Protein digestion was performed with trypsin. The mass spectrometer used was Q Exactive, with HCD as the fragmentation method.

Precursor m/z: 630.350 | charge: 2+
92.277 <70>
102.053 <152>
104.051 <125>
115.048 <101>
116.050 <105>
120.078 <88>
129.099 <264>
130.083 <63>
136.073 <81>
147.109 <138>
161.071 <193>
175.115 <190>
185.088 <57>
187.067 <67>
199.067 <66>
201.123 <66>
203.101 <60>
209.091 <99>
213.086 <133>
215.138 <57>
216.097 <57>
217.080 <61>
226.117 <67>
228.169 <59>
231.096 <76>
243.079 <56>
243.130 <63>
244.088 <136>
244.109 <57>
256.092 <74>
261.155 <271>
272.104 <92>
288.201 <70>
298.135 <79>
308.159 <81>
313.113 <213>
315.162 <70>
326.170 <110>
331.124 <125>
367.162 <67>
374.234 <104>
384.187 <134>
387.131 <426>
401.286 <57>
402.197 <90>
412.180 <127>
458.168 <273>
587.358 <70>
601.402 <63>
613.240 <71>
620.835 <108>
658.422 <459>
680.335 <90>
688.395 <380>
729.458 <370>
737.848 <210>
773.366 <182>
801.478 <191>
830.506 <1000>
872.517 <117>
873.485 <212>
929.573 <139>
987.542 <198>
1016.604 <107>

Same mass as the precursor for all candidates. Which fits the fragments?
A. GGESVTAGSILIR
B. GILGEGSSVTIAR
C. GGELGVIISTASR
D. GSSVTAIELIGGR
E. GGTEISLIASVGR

Option: A; peptide: GGESVTAGSILIR. The b and y ion matches total 10 for A, 0 for B, 2 for C, 0 for D and 1 for E.

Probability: 0.99
Marked peaks: y2 +IR = 288.201, y3 +L = 401.286, y5 +SI = 601.402, y6 +G = 658.422, y7 +A = 729.458, y8 +T = 830.506, y9 +V = 929.573, y10 +S = 1016.604, b3 +GGE = 244.088, b4 +S = 331.124, b4-H2O = 313.113, b5-H2O = 412.180, a3 = 216.097